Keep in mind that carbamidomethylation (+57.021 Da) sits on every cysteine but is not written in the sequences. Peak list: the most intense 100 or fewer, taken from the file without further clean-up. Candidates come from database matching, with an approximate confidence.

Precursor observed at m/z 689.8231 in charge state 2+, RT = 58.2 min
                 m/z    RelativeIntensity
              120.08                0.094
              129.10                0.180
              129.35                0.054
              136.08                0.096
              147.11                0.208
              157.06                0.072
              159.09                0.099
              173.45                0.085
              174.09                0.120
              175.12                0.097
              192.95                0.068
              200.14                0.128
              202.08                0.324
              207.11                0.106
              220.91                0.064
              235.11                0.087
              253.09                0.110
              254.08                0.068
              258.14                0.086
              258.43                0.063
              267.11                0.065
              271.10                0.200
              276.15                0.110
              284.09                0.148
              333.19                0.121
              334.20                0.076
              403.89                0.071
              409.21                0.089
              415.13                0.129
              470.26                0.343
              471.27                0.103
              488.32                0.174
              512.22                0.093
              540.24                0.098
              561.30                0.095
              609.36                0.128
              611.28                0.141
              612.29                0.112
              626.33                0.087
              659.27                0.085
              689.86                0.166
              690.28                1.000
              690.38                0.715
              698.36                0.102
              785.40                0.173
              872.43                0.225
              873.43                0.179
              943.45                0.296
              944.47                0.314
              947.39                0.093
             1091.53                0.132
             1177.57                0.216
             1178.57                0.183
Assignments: 147.11 y1 | 333.19 y2 | 561.30 y4 | 698.36 y5 | 785.40 y6 | 872.43 y7 | 943.45 y8 | 1177.57 y10 | 202.08 b2 | 947.39 b9 | 129.10 y1-H2O | 271.10 b3-H2O | 174.09 a2 | 120.08 imm. F | 159.09 imm. W | 873.43 y7 M+1 | 1178.57 y10 M+1
Candidates, best first: {"NSSFASSHEVWK": "99%"}
Formula: C61H87N17O20
Calculated monoisotopic mass: 1377.6313 Da
Precursor error: +0.2 ppm
Explained intensity: 34%
Backbone bonds with an ion: 9 of 11

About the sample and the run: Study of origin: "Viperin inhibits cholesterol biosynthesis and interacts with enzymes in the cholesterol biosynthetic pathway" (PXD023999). Organism: Homo sapiens. The study asks how the antiviral protein viperin affects cholesterol biosynthesis and which proteins it binds. FLAG-tagged viperin or empty vector was expressed in HEK293T cells, and anti-FLAG immunoprecipitates were analysed by label-free proteomics in triplicate to define the viperin interactome. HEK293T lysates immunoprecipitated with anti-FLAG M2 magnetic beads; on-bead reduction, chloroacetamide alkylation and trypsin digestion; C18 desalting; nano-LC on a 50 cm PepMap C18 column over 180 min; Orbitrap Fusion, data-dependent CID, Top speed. Conditions of this sample: strain: HEK293T; material: cells; genotype: 3x-FLAG-viperin overexpression; treatment: anti-FLAG pull-down; extract: anti-FLAG immunoprecipitation. Proteolysis: trypsin. Spectra were acquired by HCD fragmentation; the instrument was Orbitrap Fusion.